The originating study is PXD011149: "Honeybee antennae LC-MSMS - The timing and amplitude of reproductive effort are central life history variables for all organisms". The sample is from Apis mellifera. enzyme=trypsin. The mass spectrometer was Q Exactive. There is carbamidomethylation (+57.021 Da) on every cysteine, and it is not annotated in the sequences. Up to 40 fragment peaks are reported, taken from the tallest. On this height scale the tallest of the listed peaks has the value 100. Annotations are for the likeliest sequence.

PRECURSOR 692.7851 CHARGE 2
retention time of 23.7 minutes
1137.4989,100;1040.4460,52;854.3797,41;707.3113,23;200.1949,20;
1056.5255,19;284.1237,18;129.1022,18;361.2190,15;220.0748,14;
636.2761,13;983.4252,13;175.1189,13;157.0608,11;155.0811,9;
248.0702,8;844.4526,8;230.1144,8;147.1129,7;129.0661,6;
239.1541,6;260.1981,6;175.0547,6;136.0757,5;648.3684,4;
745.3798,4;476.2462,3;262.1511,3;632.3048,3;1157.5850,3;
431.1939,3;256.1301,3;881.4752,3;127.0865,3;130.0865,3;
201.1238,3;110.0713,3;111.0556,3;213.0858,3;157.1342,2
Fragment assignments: y1 (175.1189), y2 (262.1511), y3 (361.2190), y4 (476.2462), y5 (636.2761), y6 (707.3113), y7 (854.3797), y8 (983.4252), y9 (1040.4460), y10 (1137.4989), b2 (248.0702), a2 (220.0748), internal PG-CO (127.0865), internal PG (155.0811), internal PGE (284.1237), internal PGEF (431.1939)
Potential peptides:
1) CSPGEFACDVSR - confident
PTMs: only the fixed ones
Chemical formula: C55H85N17O21S2
Calculated mass: 1383.5547 Da
Mass error: +0.7 ppm
Share of listed intensity explained: 68%
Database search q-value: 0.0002
From protein: Basement membrane-specific heparan sulfate proteoglycan core protein isoform X32 (LOC409722, A0A7M7MMJ1)
Location: 403-414
Precursor neutral mass: 1383.556 Da
Residues the ladder does not order: C1-S2